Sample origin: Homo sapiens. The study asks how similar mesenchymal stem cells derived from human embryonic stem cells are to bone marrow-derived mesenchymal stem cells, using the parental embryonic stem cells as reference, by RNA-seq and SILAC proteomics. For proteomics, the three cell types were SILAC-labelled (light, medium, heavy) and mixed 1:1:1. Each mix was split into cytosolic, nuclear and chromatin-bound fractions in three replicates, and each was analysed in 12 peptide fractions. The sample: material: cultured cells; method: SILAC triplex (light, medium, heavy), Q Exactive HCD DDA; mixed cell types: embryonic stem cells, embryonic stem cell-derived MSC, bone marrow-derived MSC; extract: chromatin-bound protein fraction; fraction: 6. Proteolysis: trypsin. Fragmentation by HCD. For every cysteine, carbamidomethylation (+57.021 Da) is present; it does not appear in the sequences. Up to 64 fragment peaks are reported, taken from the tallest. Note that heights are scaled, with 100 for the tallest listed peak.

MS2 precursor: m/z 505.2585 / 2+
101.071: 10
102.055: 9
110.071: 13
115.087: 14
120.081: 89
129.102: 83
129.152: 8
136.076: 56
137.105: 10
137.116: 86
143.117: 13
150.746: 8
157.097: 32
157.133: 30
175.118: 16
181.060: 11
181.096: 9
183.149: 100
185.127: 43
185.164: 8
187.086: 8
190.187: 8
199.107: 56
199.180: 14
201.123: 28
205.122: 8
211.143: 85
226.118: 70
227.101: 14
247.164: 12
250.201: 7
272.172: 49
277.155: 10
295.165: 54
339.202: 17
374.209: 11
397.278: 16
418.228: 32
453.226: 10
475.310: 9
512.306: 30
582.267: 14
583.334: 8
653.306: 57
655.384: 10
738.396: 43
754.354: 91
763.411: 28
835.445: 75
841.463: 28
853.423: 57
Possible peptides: no confident match
Neutral mass: 1008.502 Da